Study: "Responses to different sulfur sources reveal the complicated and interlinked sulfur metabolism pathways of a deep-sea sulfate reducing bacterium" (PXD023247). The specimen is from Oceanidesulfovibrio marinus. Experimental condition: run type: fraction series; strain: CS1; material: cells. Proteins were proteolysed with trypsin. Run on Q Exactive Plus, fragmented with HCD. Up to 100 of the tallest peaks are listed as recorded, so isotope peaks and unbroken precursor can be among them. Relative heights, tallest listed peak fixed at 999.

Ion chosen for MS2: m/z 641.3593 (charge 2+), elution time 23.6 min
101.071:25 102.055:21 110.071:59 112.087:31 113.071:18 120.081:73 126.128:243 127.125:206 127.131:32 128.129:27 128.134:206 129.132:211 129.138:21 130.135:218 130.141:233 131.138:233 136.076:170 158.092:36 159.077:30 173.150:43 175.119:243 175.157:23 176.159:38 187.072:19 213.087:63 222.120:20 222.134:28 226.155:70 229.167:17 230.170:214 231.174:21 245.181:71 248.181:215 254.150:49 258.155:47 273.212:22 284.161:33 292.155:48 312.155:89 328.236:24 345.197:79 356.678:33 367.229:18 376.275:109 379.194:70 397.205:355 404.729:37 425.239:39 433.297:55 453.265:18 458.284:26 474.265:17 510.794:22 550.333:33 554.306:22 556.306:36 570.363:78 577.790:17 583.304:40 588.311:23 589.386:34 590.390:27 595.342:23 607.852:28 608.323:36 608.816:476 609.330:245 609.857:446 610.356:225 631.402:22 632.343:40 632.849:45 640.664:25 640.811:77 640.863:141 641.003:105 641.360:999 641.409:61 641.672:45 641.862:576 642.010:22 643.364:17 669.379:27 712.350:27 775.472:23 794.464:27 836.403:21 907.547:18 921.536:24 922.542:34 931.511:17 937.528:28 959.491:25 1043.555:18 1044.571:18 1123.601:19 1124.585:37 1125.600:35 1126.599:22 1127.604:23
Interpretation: (tmt)-N(deam)LHVNIGER 99%
Precursor mass error: +0.0 ppm
Intensity explained: 48%
Fragment assignments:
- 175.119: y1
- 474.265: y4
- 588.311: y5
- 937.528: y8
- 345.197: b1
- 458.284: b2
- 595.342: b3
- 404.729: b5²⁺
- 921.536: b6
- 554.306: b8²⁺
- 158.092: y1-NH3
- 669.379: y6-H2O
- 632.343: precursor-H2O²⁺
- 632.849: precursor-NH3²⁺
- 641.360: precursor²⁺
- 102.055: immonium E
- 110.071: immonium H
- 112.087: immonium R-NH3
- 230.170: intact tag
- 126.128: reporter ion
- 127.125: reporter ion
- 127.131: reporter ion
- 128.129: reporter ion
- 128.134: reporter ion
- 129.132: reporter ion
- 129.138: reporter ion
- 130.135: reporter ion
- 130.141: reporter ion
- 131.138: reporter ion
- 231.174: intact tag iso1
- 641.862: precursor²⁺ iso1